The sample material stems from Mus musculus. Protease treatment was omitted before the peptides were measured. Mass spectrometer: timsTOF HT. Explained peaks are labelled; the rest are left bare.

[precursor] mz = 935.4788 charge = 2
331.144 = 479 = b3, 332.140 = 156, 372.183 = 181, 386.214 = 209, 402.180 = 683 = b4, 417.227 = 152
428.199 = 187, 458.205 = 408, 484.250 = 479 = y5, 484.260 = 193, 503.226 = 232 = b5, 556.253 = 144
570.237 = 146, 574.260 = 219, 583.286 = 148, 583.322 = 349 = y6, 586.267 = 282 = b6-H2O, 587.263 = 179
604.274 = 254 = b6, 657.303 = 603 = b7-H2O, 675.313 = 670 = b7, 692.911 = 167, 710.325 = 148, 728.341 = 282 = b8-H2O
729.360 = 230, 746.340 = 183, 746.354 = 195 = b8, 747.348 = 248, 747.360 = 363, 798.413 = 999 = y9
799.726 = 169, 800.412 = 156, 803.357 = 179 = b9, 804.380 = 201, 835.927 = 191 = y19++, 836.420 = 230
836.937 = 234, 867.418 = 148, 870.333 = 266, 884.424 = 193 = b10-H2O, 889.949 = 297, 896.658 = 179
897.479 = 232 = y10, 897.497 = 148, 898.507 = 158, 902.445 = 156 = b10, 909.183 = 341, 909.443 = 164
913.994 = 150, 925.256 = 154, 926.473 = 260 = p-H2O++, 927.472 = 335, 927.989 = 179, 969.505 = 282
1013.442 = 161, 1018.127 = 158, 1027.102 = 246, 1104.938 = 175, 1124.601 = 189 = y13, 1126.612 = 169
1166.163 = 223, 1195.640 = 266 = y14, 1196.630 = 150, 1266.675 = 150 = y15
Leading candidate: AQMATTAAGVAVGSAVGHTLG, 0.99
Modifications: none | Calculated monoisotopic mass: 1868.9414 Da | Mass error: +0.9 ppm | Intensity explained: 46% | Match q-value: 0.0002 | Observed mass: 1868.943 Da | Order not fixed by the main ion series: A1-Q2, G13-A15, G17-G21